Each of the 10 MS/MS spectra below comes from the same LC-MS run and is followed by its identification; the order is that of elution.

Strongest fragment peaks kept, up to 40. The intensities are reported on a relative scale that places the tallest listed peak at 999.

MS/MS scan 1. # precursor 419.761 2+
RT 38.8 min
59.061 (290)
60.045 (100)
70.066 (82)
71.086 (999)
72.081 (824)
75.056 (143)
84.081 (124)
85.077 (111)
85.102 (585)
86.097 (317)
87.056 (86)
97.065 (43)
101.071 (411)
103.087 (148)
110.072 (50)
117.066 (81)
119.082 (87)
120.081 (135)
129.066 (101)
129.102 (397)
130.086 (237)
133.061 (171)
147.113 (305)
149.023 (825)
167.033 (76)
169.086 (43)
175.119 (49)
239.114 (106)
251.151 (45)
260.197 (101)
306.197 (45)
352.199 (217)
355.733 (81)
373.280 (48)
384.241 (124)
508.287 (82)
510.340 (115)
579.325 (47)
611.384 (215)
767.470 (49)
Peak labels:
147.113  y1 +K
260.197  y2 +L
373.280  y3 +I
510.340  y4 +H
611.384  y5 +T
306.197  y5++
355.733  y6++ +V
767.470  y7 +G
384.241  y7++
129.066  b2 +AG
579.325  b6
129.102  y1-H2O
130.086  y1-NH3
101.071  a2
352.199  internal THI
72.081  V immonium
84.081  K-NH3 immonium
86.097  L/I immonium
110.072  H immonium
First choice: AGVTHILK
Probability: 0.99
Lower-ranked matches: n/a
Mods: none; Intensity explained: 47%; Cleavages seen: 7 of 7

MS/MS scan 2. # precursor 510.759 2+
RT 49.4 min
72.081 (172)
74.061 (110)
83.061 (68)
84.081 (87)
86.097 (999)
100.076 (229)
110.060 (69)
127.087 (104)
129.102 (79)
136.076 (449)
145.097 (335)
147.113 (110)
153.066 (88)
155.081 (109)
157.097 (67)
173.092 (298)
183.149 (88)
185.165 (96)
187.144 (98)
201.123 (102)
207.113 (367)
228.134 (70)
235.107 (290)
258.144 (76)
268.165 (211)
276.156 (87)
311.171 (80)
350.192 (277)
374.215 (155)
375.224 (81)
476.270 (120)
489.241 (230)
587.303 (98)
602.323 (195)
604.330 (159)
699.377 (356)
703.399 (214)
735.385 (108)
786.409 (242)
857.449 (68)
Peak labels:
374.215  y3 +AQR
489.241  y4 +D
602.323  y5 +L
699.377  y6 +P
350.192  y6++
786.409  y7 +S
857.449  y8 +A
235.107  b2 +YA
207.113  a2
86.097  L/I immonium
136.076  Y immonium
First choice: YASPLDAQR
Probability: 0.99
Lower-ranked matches: n/a
Mods: none; Intensity explained: 50%; Cleavages seen: 6 of 8

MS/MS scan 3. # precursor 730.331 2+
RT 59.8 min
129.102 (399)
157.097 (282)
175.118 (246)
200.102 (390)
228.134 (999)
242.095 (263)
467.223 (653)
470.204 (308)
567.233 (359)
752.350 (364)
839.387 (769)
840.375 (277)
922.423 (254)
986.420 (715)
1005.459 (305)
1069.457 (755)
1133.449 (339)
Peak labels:
175.118  y1 +R
467.223  y3 +YE
752.350  y6 +GLD
839.387  y7 +S
986.420  y8 +M[+15.9949]
1133.449  y9 +M[+15.9949]
567.233  y9++
157.097  b2 +GV
228.134  b3 +A
922.423  y8-CH4SO
1069.457  y9-CH4SO
129.102  a2
First choice: GVAVM[+15.9949]M[+15.9949]SGLDYER
Probability: 0.99
Lower-ranked matches: n/a
Mods: oxidation on M5 and oxidation on M6; Intensity explained: 80%; Cleavages seen: 8 of 12

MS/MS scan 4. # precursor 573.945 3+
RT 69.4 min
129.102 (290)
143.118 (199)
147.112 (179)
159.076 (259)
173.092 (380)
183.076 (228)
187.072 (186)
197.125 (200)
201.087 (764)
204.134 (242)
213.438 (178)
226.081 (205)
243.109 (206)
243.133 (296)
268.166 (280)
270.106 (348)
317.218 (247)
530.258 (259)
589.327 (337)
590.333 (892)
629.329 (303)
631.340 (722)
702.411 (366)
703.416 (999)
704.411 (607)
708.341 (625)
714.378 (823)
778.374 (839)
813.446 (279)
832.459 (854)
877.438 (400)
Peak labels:
147.112  y1 +K
204.134  y2 +G
317.218  y3 +L
631.340  y6 +ANE
778.374  y7 +M[+15.9949]
877.438  y8 +V
187.072  b2 +AD
129.102  y1-H2O
714.378  y7-CH4SO
813.446  y8-CH4SO
708.341  y13-NH3++
270.106  b3-H2O
159.076  a2
First choice: ADTAENQLVM[+15.9949]ANELGK
Probability: 0.90
Lower-ranked matches: n/a
Mods: oxidation on M10; Intensity explained: 42%; Cleavages seen: 7 of 15

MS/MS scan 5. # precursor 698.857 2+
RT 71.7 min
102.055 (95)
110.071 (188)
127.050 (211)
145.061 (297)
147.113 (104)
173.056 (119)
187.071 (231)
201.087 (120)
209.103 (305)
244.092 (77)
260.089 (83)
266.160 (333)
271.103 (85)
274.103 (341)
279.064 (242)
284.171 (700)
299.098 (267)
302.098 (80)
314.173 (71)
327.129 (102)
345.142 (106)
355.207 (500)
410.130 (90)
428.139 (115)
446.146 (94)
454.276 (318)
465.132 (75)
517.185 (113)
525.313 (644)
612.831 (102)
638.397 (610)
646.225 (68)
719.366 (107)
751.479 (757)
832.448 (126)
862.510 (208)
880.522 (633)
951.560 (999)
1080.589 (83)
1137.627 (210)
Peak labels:
147.113  y1 +K
284.171  y2 +H
355.207  y3 +A
454.276  y4 +V
525.313  y5 +A
638.397  y6 +L
751.479  y7 +L
880.522  y8 +E
951.560  y9 +A
1137.627  y11 +GE
612.831  y12++ +S
173.056  b2 +GD
260.089  b3 +S
446.146  b5 +GE
517.185  b6 +A
646.225  b7 +E
266.160  y2-H2O
862.510  y8-H2O
299.098  b4-H2O
428.139  b5-H2O
145.061  a2
187.071  internal GE
201.087  internal EA
209.103  internal AH
274.103  internal SGE
314.173  internal AEL
345.142  internal SGEA
102.055  E immonium
110.071  H immonium
First choice: GDSGEAELLAVAHK
Probability: 0.99
Lower-ranked matches: n/a
Mods: none; Intensity explained: 87%; Cleavages seen: 11 of 13

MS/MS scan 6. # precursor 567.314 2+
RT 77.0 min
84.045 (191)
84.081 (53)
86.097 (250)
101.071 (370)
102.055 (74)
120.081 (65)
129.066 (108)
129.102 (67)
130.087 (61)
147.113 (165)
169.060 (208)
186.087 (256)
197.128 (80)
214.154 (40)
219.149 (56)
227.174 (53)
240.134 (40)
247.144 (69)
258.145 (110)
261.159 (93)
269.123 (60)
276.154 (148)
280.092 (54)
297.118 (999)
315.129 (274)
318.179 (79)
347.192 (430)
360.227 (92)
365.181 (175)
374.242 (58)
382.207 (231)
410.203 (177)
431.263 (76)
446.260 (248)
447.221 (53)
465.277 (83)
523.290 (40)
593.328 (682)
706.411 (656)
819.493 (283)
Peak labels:
147.113  y1 +K
276.154  y2 +E
347.192  y3 +A
446.260  y4 +V
593.328  y5 +F
706.411  y6 +I
819.493  y7 +I
315.129  b3 +EGQ
129.102  y1-H2O
130.087  y1-NH3
258.145  y2-H2O
465.277  y8-H2O++
169.060  b2-H2O
297.118  b3-H2O
410.203  b4-H2O
523.290  b5-H2O
102.055  a1
186.087  internal GQ
219.149  internal FV-CO
227.174  internal II
247.144  internal FV
261.159  internal IF
318.179  internal FVA
360.227  internal IFV
374.242  internal IIF
431.263  internal IFVA
447.221  internal FVAE
84.045  E-H2O immonium
84.081  K-NH3 immonium
86.097  L/I immonium
101.071  Q immonium
120.081  F immonium
First choice: EGQIIFVAEK
Probability: 0.99
Lower-ranked matches: n/a
Mods: none; Intensity explained: 89%; Cleavages seen: 7 of 9

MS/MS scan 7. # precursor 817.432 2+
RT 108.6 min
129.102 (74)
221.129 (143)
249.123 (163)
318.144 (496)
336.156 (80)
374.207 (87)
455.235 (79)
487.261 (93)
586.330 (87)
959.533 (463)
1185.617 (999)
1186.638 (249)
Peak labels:
487.261  y4
586.330  y5 +V
959.533  y8 +PYI
1185.617  y10 +PE
249.123  b2 +TF
336.156  b3 +S
318.144  b3-H2O
221.129  a2
374.207  internal PYI
First choice: TFSLPEPYIVPSQR
Probability: 0.90
Lower-ranked matches: n/a
Mods: none; Intensity explained: 87%; Cleavages seen: 6 of 13

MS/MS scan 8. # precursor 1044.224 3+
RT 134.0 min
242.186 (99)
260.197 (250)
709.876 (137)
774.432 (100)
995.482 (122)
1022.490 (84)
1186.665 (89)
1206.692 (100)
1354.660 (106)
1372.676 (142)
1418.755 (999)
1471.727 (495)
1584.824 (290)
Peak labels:
260.197  y2 +LK
1418.755  y12
709.876  y12++
1186.665  y20++
995.482  b9
1372.676  b12 +YTL
1471.727  b13 +V
1584.824  b14 +I
242.186  y2-H2O
1354.660  b12-H2O
First choice: AETDQLTHVYTLVIKPDNTYQVLIDLK
Probability: 0.90
Lower-ranked matches: n/a
Mods: none; Intensity explained: 91%; Cleavages seen: 7 of 26

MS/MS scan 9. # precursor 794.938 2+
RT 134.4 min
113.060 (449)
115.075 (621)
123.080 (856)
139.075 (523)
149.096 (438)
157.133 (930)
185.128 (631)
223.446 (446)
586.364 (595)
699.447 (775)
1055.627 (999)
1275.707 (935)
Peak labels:
586.364  y5
699.447  y6 +L
1055.627  y9 +DQL
1275.707  y11 +GY
185.128  b2 +AL
157.133  a2
First choice: ALEGYDQLLLNALR
Probability: 0.90
Lower-ranked matches: n/a
Mods: none; Intensity explained: 59%; Cleavages seen: 5 of 13

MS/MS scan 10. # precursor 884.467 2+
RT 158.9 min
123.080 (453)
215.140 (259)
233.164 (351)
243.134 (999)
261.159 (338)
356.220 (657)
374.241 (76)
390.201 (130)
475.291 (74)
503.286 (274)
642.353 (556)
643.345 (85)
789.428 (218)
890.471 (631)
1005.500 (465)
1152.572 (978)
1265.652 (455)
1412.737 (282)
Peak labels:
642.353  y6
789.428  y7 +F
890.471  y8 +T
1005.500  y9 +D
1152.572  y10 +F
1265.652  y11 +I
1412.737  y12 +F
243.134  b2 +LE
356.220  b3 +L
503.286  b4 +F
215.140  a2
475.291  a4
233.164  internal LF-CO
261.159  internal LF
374.241  internal LFI
390.201  internal ELF
First choice: LELFIFDTFPLAGER
Probability: 0.99
Lower-ranked matches: n/a
Mods: none; Intensity explained: 93%; Cleavages seen: 8 of 14

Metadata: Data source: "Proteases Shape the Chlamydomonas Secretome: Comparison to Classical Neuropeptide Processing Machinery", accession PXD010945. Organism(s): Chlamydomonas reinhardtii. Sample conditions: material: soluble secretome of mating gametes; extract: SDS-PAGE gel slice, tryptic digest. Protease used: trypsin. The instrument used was Orbitrap Fusion.